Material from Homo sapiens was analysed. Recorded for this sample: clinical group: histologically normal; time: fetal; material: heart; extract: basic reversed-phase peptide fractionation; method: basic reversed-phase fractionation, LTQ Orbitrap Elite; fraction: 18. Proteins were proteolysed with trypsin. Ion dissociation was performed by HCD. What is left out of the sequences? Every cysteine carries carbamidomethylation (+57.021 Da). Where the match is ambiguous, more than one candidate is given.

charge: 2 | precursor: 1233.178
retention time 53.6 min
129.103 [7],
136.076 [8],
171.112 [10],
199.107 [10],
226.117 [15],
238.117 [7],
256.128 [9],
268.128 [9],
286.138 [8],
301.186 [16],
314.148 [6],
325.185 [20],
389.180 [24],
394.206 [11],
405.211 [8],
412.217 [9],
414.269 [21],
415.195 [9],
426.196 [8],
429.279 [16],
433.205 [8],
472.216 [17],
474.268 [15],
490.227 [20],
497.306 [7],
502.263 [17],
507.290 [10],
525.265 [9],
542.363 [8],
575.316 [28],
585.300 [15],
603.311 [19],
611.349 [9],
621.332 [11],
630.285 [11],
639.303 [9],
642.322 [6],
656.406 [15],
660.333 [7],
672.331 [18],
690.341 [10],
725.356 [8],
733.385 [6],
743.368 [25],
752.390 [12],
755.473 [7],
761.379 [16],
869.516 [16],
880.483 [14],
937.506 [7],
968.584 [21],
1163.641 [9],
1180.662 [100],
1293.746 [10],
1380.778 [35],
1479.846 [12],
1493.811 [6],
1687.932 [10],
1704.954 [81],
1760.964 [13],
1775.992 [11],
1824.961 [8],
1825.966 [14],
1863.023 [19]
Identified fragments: y3 301.186, y4 429.279, y5 542.363, y6 656.406, y7 755.473, y8 869.516, y9 968.584, y11 1180.662, y12 1293.746, y13 1380.778, y14 1479.846, y16 1704.954, y17 1775.992, y18 1863.023, b2 199.107, b3 286.138, b4 433.205, b5 490.227, b6 603.311, b7 690.341, b8 761.379, y1-H2O 129.103, y11-NH3 1163.641, y16-NH3 1687.932, b3-H2O 268.128, b4-H2O 415.195, b5-H2O 472.216, b6-H2O 585.300, b7-H2O 672.331, b8-H2O 743.368, a2 171.112, a4 405.211, a6 575.316, a8 733.385, PQ internal 226.117, SAP-H2O internal 238.117, SAP internal 256.128, PQV internal 325.185, PSFG internal 389.180, PQVS internal 412.217, PDVN internal 426.196, PSFGI internal 502.263, PDVNV internal 525.265, PDVNVN internal 639.303
Best candidate: TPSFGISAPQVSIPDVNVNLKGPK (0.99)
Modified residues: none; Elemental formula: C111H181N29O34; Theoretical neutral mass: 2464.3326 Da; Matched intensity: 79%; Bond coverage: 18 of 23; Protein match: Neuroblast differentiation-associated protein AHNAK (AHNAK, Q09666); Protein's organism: Homo sapiens; Observed mass: 2464.341 Da; Order not shown by the fragments: T1-P2, P9-Q10, P14-D15, G22-K24